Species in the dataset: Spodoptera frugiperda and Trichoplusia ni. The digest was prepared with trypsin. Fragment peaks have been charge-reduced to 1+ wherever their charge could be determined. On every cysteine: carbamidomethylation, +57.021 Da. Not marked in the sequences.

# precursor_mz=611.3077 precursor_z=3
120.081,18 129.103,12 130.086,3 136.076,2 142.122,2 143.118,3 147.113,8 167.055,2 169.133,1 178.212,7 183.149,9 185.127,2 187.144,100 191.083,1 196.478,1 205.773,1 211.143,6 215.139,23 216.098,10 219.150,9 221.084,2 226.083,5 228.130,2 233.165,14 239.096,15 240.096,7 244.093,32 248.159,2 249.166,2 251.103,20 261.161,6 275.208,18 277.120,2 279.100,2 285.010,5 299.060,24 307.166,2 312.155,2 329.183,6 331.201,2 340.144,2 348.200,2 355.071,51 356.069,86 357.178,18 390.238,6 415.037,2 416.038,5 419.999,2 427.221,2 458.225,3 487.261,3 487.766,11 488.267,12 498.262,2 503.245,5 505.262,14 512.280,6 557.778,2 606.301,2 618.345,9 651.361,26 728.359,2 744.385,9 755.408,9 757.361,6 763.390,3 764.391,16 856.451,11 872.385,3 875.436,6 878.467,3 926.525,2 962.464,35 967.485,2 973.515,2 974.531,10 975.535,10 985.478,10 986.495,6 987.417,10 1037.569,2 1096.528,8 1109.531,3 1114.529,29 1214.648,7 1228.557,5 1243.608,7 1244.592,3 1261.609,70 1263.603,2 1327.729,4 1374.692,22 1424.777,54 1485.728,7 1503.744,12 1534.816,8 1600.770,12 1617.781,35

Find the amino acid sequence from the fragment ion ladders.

Precursor neutral mass is 1830.901 Da (m/z 611.3077, charge state 3+).

From the C-terminus, the y series, with water plus one proton (19.018) as its origin:
y1 147.113: +128.095 = K
y2 275.208: +128.095 = K
y3 390.238: +115.030 = D
y4 505.262: +115.024 = perhaps D
y5 618.345: +113.083 = L/I
y6 755.408: +137.063 = H
y7 856.451: +101.043 = T
y9 1114.529: +258.078 = perhaps E + E
y10 1261.609: +147.080 = F
y11 1374.692: +113.083 = L/I
y12 1503.744: +129.052 = E
y13 1617.781: +114.037 = N
From the last y ion to the whole peptide (MH+): 214.13 = a gap that could be L/I + T

Starting from a proton (1.007), the b series reads from the N-terminus:
b2 215.139: +214.132 = a gap that could be L/I + T
b3 329.183: +114.044 = N
b4 458.225: +129.042 = E

These steps get as far as <gap 214.132>NELF<gap 258.078>THL<gap 115.024>DKK, leaving the gaps open. Read L as L or I.

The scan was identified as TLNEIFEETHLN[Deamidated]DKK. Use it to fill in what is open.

214.132 = TL (calculated 214.132)
258.078 = EE (calculated 258.085)
115.024 = N[Deamidated] (calculated 115.027)
Whole peptide: calculated 1830.900 Da, measured 1830.901.

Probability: 99%
Fragment ions: 120.081: imm F, 129.103: y1-H2O, 130.086: y1-NH3, 147.113: y1, 187.144: a2, 215.139: b2, 216.098: int NE-CO, 226.083: int NE-H2O, 233.165: int IF-CO, 244.093: int NE, 261.161: int IF, 275.208: y2, 277.120: int FE, 312.155: b3-NH3, 329.183: b3, 357.178: int LNE, 390.238: y3, 458.225: b4, 505.262: y4, 557.778: y9++, 618.345: y5, 755.408: y6, 856.451: y7, 967.485: y8-H2O, 1096.528: y9-H2O, 1114.529: y9, 1243.608: y10-H2O, 1244.592: y10-NH3, 1261.609: y10, 1374.692: y11, 1485.728: y12-H2O, 1503.744: y12, 1600.770: y13-NH3, 1617.781: y13